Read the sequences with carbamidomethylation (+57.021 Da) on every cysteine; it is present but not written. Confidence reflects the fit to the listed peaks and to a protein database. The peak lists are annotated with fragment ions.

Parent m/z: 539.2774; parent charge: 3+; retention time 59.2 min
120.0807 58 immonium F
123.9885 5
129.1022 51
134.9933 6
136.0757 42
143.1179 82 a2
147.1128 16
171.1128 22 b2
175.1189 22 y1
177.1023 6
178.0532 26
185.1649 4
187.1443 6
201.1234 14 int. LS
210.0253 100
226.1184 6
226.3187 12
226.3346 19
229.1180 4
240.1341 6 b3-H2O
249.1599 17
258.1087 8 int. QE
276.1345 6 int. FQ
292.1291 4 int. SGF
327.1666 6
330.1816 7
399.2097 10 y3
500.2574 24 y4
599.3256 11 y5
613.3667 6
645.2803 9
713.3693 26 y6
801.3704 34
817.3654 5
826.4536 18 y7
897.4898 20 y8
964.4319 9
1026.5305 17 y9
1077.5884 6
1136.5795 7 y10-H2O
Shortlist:
* GLSGFQEALNVTSHR: 99%
Modifications: none | Chemical formula: C69H110N22O23 | Precursor error: -0.6 ppm | Matched intensity: 47% | Cleavages seen: 9 of 14 | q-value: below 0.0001 | Neutral mass: 1614.810 Da | Residues whose order the peaks leave open: G1-L2, S3-Q6, S13-H14

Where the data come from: Species sampled: Rattus norvegicus. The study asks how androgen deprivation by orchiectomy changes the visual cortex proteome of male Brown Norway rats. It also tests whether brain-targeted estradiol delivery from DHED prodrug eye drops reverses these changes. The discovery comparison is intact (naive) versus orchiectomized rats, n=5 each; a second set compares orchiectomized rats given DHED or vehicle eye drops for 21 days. Digestion of the proteins employed trypsin. The measurements were made on Orbitrap Exploris 480.